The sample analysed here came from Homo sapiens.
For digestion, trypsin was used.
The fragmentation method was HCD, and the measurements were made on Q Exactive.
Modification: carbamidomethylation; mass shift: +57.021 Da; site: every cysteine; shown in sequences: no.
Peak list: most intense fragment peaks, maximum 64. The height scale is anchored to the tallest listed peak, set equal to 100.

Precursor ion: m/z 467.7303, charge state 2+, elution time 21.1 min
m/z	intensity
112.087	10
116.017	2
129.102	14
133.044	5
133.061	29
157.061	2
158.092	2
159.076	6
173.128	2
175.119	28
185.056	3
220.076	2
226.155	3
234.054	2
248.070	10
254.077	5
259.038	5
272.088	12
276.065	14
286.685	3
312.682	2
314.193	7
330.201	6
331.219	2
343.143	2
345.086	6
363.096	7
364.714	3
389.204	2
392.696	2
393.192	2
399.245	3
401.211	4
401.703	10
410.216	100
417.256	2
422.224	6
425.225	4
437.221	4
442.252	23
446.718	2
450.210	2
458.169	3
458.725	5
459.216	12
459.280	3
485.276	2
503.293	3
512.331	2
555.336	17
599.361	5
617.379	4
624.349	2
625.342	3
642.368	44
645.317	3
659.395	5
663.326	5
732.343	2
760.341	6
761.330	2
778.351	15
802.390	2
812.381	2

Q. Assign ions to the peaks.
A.
y1 +R 175.119
y2 +R 331.219
y3 +Q 459.280
y4(2+) +I 286.685
y5 +S 659.395
y5(2+) 330.201
y6(2+) +C 410.216
b2 +DC 276.065
b3 +S 363.096
b6 +IQR 760.341
y1-NH3 158.092
y2-NH3 314.193
y3-NH3 442.252
y4-NH3 555.336
y5-NH3 642.368
y6-H2O(2+) 401.211
y6-NH3(2+) 401.703
b3-H2O 345.086
b4-H2O 458.169
a2 248.070
a6 732.343
prec-H2O(2+) 458.725
prec-NH3(2+) 459.216
imm R-NH3 112.087
imm C(cam) 133.044

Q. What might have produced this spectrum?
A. DCSIQRR (very high)

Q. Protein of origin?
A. Acetyl-CoA carboxylase 2 (ACACB, O00763), residues 520 to 526 (not unique: other genes encoding it, 1).

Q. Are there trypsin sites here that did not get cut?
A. 1 in total, after R6.